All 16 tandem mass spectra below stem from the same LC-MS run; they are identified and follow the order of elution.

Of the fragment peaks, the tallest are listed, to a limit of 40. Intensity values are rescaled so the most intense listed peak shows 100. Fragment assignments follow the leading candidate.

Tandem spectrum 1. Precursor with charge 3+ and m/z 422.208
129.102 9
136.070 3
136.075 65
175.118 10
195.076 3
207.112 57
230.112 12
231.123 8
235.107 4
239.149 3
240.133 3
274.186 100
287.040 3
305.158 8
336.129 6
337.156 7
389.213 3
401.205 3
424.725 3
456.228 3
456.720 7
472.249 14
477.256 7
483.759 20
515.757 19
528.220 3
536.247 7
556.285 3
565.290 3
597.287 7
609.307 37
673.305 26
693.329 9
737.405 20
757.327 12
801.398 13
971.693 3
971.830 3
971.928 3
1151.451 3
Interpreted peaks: y1 +R 175.12; y2 +V 274.19; y3 +D 389.21; y4 +M(+15.99) 536.25; y5 +H 673.31; y5 2+ 337.16; y6 +K 801.40; y6 2+ 401.21; y8 2+ +TQ 515.76; y9 2+ +Y 597.29; b2 +AY 235.11; y4-CH4SO 472.25; y5-CH4SO 609.31; y5-CH4SO 2+ 305.16; y6-CH4SO 737.41; y7-H2O 2+ 456.23; y7-NH3 2+ 456.72; y8-CH4SO 2+ 483.76; y9-CH4SO 2+ 565.29; a2 207.11; internal TQ 230.11; internal KHM(+15.99)D 528.22; Y immonium 136.08
Suggested sequence: AYTQKHM(+15.99)DVR
Match probability: 99%

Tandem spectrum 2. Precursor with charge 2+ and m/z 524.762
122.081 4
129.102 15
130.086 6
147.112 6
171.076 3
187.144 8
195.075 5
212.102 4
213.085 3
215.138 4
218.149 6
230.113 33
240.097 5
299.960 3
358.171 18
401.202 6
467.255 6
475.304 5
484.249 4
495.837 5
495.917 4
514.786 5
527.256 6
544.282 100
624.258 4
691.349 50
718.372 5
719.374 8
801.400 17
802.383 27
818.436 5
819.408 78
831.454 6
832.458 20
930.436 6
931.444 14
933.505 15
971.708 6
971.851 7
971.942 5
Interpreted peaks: y5 544.28; y6 +F 691.35; y7 +Q 819.41; b2 +TQ 230.11; b3 +Q 358.17; y5-NH3 527.26; y7-H2O 801.40; y7-NH3 802.38; y7-H2O 2+ 401.20; y8-NH3 930.44; b2-H2O 212.10; b2-NH3 213.09
Suggested sequence: TQQFPNTGR
Match probability: 90%

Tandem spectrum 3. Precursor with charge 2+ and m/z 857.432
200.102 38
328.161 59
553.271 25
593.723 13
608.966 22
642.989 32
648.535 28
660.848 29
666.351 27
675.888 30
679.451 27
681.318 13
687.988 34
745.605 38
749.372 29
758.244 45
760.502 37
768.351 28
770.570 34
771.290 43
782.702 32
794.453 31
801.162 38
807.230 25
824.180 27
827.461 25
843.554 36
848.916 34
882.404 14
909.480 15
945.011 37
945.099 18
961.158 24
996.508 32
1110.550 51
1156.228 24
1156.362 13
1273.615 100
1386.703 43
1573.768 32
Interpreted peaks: y4 553.27; y5 +I 666.35; y6 +K 794.45; y7 +D 909.48; y8 +S 996.51; y9 +N 1110.55; y10 +Y 1273.62; y11 +L 1386.70; b2 +AQ 200.10; b3 +Q 328.16; y12-NH3 2+ 749.37; parent-NH3 2+ 848.92
Suggested sequence: AQQLYNSDKINYTR
Match probability: 99%

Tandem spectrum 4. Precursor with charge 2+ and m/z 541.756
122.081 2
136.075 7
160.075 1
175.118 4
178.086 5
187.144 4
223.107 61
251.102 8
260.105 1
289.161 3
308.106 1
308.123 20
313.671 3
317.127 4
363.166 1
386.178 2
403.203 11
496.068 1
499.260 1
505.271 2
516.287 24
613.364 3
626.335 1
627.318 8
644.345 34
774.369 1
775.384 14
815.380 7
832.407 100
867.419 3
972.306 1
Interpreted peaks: y1 +R 175.12; y2 +N 289.16; y3 +N 403.20; y4 +L 516.29; y5 +Q 644.35; y6 +M 775.38; y7 +G 832.41; b2 +SY 251.10; b3 +G 308.12; y3-NH3 386.18; y4-NH3 499.26; y5-NH3 627.32; y7-NH3 815.38; a2 223.11; internal MQ 260.11; internal GMQ 317.13; Y immonium 136.08
Suggested sequence: SYGMQLNNR
Match probability: 99%

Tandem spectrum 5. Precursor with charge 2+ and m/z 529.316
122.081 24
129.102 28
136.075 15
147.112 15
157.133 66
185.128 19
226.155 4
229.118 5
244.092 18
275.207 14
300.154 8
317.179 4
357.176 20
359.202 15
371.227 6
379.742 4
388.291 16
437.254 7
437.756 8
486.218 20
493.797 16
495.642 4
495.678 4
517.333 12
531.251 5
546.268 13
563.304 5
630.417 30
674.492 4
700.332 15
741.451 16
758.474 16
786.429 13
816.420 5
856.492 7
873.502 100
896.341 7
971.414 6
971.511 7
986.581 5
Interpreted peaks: y1 +K 147.11; y2 +K 275.21; y3 +I 388.29; y4 +E 517.33; y5 +L 630.42; y6 +Q 758.47; y6 2+ 379.74; y7 +D 873.50; y7 2+ 437.25; y8 +L 986.58; y8 2+ 493.80; b2 +AL 185.13; b3 +D 300.15; y1-H2O 129.10; y6-NH3 741.45; y6-NH3 2+ 371.23; a2 157.13; internal LD 229.12; internal DQ 244.09; internal LDQ 357.18; internal DQLE 486.22; y7 2+ isotope 437.76
Suggested sequence: ALDQLEIKK
Match probability: 99%

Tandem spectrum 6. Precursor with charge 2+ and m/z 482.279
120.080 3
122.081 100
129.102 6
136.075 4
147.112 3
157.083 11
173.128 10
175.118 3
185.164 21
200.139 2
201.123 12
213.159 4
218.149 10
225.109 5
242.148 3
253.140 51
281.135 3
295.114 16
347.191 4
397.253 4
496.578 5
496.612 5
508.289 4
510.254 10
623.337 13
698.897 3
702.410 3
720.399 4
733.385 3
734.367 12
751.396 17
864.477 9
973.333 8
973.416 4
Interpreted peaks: y1 +K 147.11; y2 +A 218.15; y3 +E 347.19; y4 +Y 510.25; y5 +L 623.34; y6 +Q 751.40; y7 +L 864.48; b2 +VL 213.16; y1-H2O 129.10; y2-H2O 200.14; y2-NH3 201.12; y6-H2O 733.39; y6-NH3 734.37; a2 185.16; Y immonium 136.08
Suggested sequence: VLQLYEAK
Match probability: 99%

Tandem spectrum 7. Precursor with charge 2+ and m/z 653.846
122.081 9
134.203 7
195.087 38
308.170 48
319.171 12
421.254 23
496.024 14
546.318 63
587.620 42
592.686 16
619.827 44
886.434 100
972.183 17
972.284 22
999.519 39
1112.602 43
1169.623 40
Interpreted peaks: y3 +SGR 319.17; y8 886.43; y9 +L 999.52; y10 +L 1112.60; y11 +G 1169.62; b2 +HG 195.09; b3 +L 308.17; b4 +L 421.25
Suggested sequence: HGLLPNLQDSGR
Match probability: 90%

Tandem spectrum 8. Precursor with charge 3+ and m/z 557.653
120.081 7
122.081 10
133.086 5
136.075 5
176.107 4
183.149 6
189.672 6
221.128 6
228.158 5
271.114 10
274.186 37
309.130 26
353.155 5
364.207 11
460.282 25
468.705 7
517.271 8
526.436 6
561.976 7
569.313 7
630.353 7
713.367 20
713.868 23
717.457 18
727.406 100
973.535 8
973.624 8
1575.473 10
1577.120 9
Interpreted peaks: y2 +VR 274.19; y4 +QD 517.27; y5 +I 630.35; y6 +P 727.41; y6 2+ 364.21
Suggested sequence: SKQTVVSTLPIQDVR
Match probability: 90%

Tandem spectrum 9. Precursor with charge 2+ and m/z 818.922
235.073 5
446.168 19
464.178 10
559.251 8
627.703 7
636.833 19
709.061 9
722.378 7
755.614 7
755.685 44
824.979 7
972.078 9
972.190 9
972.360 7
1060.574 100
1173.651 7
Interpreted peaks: y6 722.38; y9 +PIQ 1060.57; y10 +L 1173.65; b2 +SM(+15.99) 235.07; b4 +QT 464.18; b4-H2O 446.17; b5-H2O 559.25
Suggested sequence: SM(+15.99)QTLPIQQSFNVK
Match probability: 90%

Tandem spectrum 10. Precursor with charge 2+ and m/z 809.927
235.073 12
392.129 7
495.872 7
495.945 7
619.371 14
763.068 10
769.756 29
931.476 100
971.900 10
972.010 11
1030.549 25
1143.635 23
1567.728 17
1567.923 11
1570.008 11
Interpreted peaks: y9 931.48; y10 +V 1030.55; y11 +L 1143.64; b2 +SM(+15.99) 235.07
Suggested sequence: SM(+15.99)LQLVPGNLTSSQK
Match probability: 90%

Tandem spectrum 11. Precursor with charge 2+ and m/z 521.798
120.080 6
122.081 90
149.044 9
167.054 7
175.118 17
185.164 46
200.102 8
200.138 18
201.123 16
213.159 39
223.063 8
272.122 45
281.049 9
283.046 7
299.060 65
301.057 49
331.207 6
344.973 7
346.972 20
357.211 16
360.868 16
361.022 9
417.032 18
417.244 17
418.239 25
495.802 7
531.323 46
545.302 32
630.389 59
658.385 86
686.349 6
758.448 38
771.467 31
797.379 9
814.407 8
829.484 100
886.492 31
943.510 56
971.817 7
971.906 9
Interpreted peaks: y1 +R 175.12; y3 +LE 417.24; y4 +Q 545.30; y5 +L 658.39; y6 +I 771.47; y7 +D 886.49; y8 +G 943.51; b3 +VGD 272.12
Suggested sequence: VGDILQLER
Match probability: 99%
Probable second peptide in the scan: VLAQVLSGVR (2+, m/z 521.32): b2 213.16; y3 331.21; y4 418.24; y5 531.32; y6 630.39; y7 758.45; y8 829.48

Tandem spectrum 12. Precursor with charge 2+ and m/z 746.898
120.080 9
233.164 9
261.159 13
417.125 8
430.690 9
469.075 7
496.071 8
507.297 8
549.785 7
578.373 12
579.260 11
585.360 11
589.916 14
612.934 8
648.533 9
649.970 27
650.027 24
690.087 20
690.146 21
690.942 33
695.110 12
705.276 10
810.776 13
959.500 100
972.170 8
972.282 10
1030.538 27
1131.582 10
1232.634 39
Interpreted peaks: y5 579.26; y9 959.50; y10 +A 1030.54; y11 +T 1131.58; y12 +T 1232.63; b2 +IF 261.16; a2 233.16; F immonium 120.08
Suggested sequence: IFTTAPALVSDTEK
Match probability: 90%

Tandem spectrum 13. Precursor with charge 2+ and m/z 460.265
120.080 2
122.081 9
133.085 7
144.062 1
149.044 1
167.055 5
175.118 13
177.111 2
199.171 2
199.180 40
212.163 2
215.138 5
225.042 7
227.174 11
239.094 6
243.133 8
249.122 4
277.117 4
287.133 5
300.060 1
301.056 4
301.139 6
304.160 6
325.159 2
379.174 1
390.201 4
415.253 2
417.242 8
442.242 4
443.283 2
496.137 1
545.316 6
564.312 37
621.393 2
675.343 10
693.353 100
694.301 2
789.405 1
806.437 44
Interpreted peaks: y1 +R 175.12; y2 +E 304.16; y3 +I 417.24; y4 +F 564.31; y5 +E 693.35; y6 +L 806.44; b2 +IL 227.17; y2-NH3 287.13; y5-H2O 675.34; y6-NH3 789.41; a2 199.18; internal LE-CO 215.14; internal LE 243.13; internal EF-CO 249.12; internal EF 277.12; internal LEF 390.20; F immonium 120.08
Suggested sequence: ILEFIER
Match probability: 99%

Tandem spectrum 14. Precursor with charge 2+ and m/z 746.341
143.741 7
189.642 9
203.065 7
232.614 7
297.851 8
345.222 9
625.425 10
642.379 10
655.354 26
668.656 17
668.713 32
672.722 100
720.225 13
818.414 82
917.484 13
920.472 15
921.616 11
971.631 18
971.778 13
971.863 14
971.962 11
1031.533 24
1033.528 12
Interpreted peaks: y3 +GLR 345.22; y5 +YF 655.35; y6 +Y 818.41; y7 +V 917.48; y8 +N 1031.53; b2 +SD 203.07
Suggested sequence: SDEENVYYFGLR
Match probability: 99%

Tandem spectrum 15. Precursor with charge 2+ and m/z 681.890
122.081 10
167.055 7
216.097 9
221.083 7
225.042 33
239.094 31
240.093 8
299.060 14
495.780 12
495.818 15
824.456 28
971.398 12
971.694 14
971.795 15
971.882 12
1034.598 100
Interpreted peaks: y7 824.46; y9 +PL 1034.60; b2 +NT 216.10
Suggested sequence: NTLPLPLVQPDR
Match probability: 90%

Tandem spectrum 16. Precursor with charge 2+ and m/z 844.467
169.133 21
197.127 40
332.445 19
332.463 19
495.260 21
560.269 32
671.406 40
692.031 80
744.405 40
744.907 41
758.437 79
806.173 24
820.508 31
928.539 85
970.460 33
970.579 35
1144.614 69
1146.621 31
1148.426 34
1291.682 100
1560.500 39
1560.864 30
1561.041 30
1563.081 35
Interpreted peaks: y6 671.41; y7 +S 758.44; y9 +GI 928.54; y11 +TD 1144.61; y12 +F 1291.68; y14 2+ +PV 744.41; internal PV-CO 169.13; internal PV 197.13; internal PVFTD 560.27; y14 2+ isotope 744.91
Suggested sequence: SIPVFTDGISPVLQSK
Match probability: 90%

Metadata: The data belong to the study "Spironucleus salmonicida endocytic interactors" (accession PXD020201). Sample origin: Spironucleus salmonicida. The enzyme used for digestion was trypsin. Note that the instrument was Orbitrap Fusion Lumos.